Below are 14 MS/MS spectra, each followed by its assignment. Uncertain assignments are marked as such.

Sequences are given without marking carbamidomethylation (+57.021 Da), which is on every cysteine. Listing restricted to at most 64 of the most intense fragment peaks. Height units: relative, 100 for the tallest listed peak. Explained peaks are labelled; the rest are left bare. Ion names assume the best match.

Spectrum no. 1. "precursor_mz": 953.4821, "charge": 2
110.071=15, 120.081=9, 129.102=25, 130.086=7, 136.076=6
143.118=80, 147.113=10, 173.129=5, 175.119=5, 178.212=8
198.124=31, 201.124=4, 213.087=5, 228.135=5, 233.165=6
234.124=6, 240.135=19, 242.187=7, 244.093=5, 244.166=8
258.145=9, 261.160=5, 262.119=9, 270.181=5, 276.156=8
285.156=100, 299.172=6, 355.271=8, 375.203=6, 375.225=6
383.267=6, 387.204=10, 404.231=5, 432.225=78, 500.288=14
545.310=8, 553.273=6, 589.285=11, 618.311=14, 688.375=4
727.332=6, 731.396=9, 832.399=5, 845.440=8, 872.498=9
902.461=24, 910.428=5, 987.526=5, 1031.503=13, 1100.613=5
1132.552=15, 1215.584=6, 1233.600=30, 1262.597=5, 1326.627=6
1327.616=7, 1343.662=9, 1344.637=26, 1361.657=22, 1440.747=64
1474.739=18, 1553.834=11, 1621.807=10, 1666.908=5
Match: none found

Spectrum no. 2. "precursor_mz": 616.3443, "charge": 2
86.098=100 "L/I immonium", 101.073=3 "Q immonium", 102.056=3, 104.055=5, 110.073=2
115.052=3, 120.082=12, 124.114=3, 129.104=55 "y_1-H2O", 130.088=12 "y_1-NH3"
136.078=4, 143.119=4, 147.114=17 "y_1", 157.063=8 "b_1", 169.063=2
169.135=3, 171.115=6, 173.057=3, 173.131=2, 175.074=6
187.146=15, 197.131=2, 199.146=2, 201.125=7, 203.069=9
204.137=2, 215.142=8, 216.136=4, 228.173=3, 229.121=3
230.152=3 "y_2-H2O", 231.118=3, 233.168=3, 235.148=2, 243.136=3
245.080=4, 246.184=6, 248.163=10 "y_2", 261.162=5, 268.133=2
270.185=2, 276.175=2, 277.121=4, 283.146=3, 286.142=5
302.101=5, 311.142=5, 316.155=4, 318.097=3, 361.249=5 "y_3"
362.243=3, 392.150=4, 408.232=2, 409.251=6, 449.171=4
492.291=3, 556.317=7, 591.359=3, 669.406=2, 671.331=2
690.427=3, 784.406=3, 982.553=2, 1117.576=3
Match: (+42.01)-NITQAITSITK, almost certain, 99%
Theoretical neutral mass: 1230.6820 Da
Bonds covered: 4 of 10

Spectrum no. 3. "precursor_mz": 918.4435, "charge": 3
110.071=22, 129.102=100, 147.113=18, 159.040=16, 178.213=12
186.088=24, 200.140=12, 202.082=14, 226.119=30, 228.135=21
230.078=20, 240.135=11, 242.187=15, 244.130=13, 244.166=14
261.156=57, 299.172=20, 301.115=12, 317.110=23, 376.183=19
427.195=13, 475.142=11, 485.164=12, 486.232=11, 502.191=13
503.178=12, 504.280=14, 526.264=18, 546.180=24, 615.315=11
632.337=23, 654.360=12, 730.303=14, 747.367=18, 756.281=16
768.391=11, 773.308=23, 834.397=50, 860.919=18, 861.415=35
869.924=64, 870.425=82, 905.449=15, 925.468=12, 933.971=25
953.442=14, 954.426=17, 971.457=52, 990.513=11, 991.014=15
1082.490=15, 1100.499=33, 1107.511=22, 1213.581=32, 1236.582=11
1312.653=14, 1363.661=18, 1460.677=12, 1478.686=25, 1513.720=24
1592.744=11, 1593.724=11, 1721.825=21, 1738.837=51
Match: no reliable match

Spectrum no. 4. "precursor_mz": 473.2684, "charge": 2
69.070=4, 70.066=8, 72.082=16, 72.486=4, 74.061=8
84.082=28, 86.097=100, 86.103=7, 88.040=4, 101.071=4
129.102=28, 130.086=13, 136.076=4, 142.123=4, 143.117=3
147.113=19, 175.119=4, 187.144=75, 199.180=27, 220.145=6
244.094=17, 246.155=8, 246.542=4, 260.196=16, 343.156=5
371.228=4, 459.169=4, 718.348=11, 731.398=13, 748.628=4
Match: unknown

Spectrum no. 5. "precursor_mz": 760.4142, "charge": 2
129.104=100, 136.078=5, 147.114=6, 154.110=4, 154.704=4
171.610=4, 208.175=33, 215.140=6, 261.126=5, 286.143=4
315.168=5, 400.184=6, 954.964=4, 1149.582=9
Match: unassigned

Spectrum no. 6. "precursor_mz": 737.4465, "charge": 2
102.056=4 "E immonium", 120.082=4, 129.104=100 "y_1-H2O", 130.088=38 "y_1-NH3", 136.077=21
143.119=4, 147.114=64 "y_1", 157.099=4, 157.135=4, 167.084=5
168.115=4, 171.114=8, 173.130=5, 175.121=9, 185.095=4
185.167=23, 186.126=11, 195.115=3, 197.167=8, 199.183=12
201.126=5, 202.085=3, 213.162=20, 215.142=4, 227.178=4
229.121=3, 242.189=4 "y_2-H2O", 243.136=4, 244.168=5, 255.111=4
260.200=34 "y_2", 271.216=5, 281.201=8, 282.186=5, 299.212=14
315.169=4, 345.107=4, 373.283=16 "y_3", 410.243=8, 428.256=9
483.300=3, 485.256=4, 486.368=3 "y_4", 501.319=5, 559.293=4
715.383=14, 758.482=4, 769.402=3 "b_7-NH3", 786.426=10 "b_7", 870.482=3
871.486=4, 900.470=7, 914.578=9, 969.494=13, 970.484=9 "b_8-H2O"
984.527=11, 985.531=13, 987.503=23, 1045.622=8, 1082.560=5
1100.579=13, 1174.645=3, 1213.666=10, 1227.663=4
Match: KTSENIIW(+15.99)ILLK, almost certain, 99%
Theoretical neutral mass: 1472.8603 Da
Bonds covered: 5 of 11

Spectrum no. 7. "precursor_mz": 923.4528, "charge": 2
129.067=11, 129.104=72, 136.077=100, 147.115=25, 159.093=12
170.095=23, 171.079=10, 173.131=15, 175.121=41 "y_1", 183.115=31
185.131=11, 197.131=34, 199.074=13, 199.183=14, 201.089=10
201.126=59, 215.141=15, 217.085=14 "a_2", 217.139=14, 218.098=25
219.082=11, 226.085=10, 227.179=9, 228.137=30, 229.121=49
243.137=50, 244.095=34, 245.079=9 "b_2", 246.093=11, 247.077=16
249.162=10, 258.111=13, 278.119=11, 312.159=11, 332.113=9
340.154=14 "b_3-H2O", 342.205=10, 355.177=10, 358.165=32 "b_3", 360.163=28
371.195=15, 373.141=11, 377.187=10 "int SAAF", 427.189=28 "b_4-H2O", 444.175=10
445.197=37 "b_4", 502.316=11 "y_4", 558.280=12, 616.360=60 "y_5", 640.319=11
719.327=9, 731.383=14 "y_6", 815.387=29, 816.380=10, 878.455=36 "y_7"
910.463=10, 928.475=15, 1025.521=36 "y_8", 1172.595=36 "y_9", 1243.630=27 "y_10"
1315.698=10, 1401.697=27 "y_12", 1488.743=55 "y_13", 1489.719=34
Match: N(+0.98)EISSAAFFFDNAQKR, highly likely, 95%
Theoretical neutral mass: 1844.8693 Da
Bonds covered: 11 of 15

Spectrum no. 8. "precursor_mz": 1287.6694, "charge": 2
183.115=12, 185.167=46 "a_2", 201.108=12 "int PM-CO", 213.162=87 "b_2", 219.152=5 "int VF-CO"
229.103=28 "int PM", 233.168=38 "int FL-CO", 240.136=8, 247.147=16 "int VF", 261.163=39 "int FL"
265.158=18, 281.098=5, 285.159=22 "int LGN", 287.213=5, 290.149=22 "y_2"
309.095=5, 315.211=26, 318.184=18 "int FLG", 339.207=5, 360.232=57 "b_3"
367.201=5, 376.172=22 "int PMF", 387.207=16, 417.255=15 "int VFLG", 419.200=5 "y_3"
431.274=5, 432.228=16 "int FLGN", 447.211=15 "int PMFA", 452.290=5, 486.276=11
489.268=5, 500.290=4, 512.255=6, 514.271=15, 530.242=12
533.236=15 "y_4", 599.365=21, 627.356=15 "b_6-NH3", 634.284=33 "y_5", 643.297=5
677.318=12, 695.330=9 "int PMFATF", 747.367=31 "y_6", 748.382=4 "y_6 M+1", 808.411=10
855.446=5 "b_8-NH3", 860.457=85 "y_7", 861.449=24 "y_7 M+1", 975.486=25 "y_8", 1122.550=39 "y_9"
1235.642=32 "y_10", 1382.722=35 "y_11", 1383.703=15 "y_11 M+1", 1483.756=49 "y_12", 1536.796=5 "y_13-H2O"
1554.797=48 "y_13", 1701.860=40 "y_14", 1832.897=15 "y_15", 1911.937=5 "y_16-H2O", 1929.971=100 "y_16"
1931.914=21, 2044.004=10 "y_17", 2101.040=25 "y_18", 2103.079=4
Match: IVFLGNPMFATFLFDIITNEDR selected as M+1, highly likely, 90%
Theoretical neutral mass: 2572.3036 Da
Bonds covered: 19 of 21

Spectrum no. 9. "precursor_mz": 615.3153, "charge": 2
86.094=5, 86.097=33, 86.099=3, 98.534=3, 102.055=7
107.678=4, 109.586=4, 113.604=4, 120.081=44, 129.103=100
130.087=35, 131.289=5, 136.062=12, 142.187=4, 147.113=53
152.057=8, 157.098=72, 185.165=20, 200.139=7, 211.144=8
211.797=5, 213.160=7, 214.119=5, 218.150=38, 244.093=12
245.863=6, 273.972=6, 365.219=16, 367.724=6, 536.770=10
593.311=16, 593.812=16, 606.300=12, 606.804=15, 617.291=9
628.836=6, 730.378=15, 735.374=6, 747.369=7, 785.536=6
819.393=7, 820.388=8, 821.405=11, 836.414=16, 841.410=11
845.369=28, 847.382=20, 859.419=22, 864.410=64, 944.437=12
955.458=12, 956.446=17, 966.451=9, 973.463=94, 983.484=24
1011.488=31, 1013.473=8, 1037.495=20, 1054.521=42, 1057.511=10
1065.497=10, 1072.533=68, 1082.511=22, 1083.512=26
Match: unidentified

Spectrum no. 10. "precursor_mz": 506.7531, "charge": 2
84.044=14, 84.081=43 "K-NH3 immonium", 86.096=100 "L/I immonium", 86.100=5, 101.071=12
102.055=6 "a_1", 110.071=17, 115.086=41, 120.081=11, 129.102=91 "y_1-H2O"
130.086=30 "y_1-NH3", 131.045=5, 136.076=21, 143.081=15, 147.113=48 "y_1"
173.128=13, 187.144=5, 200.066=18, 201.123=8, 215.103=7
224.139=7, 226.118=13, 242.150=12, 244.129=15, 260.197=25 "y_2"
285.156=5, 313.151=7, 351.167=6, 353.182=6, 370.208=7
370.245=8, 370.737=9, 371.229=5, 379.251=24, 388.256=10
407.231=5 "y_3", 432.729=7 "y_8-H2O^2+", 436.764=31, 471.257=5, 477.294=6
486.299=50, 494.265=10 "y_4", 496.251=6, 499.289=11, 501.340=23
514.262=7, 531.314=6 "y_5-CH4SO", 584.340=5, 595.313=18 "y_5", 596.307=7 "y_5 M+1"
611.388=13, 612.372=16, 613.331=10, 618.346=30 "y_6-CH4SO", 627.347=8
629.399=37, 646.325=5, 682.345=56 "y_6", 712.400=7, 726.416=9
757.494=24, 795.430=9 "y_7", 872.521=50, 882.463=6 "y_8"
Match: (+42.01)-SSLSTSM(+15.99)LK selected as M+1, highly likely, 90%
Theoretical neutral mass: 1010.4954 Da
Bonds covered: 8 of 8

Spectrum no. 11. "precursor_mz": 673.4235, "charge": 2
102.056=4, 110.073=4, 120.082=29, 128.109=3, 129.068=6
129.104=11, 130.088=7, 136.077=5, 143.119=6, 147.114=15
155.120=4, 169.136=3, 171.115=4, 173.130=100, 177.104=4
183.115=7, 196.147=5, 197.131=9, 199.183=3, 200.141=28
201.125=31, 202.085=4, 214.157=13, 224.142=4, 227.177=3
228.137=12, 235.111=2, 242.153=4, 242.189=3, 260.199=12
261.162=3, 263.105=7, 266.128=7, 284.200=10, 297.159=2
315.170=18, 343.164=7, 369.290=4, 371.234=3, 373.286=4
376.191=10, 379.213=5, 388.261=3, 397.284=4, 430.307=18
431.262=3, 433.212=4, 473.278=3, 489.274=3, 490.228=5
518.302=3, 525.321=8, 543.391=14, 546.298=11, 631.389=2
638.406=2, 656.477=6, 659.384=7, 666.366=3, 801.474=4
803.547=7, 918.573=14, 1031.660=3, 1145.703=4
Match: not identified

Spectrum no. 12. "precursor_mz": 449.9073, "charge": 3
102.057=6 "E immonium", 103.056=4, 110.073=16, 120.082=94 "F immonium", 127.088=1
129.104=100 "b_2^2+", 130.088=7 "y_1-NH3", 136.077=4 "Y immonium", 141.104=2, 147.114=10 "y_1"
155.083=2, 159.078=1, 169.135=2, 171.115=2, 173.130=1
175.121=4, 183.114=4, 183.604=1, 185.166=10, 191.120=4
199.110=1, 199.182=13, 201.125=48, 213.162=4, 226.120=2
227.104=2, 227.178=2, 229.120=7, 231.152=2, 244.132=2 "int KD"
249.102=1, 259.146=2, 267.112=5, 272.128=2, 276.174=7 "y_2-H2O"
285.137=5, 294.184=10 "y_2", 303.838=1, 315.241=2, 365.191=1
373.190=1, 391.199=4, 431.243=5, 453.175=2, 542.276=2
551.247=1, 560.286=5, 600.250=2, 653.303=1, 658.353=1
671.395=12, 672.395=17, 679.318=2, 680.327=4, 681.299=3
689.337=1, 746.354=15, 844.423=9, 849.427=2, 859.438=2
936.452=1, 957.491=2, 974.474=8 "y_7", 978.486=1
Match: KKDEYLM(+15.99)QFK selected as M+2, almost certain, 99%
Theoretical neutral mass: 1344.6748 Da
Bonds covered: 4 of 9

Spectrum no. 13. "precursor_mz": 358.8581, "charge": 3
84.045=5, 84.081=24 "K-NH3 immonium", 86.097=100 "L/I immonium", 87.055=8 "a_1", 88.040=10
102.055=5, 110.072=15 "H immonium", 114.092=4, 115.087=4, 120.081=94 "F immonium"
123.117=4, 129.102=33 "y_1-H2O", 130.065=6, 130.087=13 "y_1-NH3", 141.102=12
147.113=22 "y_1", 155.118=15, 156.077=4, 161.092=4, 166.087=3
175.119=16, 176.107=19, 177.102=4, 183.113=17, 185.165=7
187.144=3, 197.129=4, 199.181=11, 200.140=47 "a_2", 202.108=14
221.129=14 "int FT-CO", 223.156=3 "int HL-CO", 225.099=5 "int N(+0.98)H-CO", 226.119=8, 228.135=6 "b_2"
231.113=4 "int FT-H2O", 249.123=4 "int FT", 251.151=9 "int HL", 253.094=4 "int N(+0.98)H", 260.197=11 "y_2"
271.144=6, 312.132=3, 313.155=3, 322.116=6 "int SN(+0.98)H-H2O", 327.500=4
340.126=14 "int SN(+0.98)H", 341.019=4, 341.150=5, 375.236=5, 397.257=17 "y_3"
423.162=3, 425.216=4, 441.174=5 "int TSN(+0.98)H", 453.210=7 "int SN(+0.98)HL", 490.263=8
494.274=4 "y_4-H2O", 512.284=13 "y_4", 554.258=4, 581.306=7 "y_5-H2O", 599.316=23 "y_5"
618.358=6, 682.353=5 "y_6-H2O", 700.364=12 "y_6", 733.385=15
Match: NIFTSN(+0.98)HLK, almost certain, 99%
Theoretical neutral mass: 1073.5506 Da
Bonds covered: 7 of 8

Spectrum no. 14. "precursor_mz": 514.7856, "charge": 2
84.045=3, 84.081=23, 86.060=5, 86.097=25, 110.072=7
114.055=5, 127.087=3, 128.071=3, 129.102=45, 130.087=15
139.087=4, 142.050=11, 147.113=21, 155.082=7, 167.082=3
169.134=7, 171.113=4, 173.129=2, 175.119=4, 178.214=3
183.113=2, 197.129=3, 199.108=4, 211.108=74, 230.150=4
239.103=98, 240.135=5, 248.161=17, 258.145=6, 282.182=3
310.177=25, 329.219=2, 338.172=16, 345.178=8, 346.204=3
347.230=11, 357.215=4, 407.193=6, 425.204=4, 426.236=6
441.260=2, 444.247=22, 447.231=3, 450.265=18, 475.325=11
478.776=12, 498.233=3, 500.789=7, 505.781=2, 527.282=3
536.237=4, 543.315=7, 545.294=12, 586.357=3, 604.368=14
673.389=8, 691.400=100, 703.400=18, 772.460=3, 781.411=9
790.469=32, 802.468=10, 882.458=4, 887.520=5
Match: no reliable match

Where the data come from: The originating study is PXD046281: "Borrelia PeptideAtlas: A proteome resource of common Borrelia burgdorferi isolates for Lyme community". Sample organism: Borreliella burgdorferi.